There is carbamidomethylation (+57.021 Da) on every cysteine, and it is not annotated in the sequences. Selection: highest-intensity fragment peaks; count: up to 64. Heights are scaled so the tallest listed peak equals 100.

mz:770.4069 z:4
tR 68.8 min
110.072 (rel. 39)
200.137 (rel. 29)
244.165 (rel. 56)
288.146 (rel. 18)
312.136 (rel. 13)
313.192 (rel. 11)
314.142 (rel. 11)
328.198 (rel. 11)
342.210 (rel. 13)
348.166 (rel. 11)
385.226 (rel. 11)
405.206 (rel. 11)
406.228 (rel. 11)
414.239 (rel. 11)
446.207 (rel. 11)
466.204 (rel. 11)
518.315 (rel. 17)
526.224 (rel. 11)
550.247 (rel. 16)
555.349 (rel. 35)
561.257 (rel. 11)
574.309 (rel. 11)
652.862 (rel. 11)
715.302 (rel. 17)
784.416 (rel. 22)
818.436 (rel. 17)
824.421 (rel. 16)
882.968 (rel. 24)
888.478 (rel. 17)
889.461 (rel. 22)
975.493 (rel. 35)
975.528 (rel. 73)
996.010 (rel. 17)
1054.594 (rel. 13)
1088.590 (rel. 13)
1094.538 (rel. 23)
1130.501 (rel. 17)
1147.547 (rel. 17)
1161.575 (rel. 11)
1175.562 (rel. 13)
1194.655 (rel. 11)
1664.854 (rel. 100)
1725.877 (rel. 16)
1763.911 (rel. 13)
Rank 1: APHLVGPHLGLETGNGGGVINLSAFDPTLPK (very likely, 90%)
Modified residues: none | Molecular formula: C139H220N38O41 | Error: -10.2 ppm | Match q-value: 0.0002 | Protein's organism: Pan troglodytes | Precursor neutral mass: 3077.598 Da
Explained peaks:
y2 244.165
y5 555.349
y8 888.478
y9 975.528
y10 1088.590
b5 518.315
b18 1664.854
b19 1763.911
b21++ 996.010
y16-H2O++ 784.416
b3-H2O 288.146
b13-H2O++ 652.862
b18-NH3++ 824.421
imm. H 110.072

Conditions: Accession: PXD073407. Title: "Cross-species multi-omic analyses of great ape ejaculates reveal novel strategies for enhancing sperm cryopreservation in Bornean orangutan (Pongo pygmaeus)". Species in the dataset: Pan troglodytes and Pongo pygmaeus. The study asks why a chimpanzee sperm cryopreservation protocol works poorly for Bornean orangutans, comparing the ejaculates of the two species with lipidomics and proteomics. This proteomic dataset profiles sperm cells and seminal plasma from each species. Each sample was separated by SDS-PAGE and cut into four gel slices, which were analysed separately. Ejaculates were centrifuged to separate seminal plasma from PBS-washed sperm. Proteins were run on 10% SDS-PAGE and each lane cut into 4 slices, then reduced, alkylated and digested with Lys-C/trypsin. Peptides were desalted and analysed by LC-MS/MS on an Orbitrap Fusion and searched against human SwissProt with Mascot. The sample: material: sperm cells. The sample was digested using trypsin. Spectra were acquired on Orbitrap Fusion.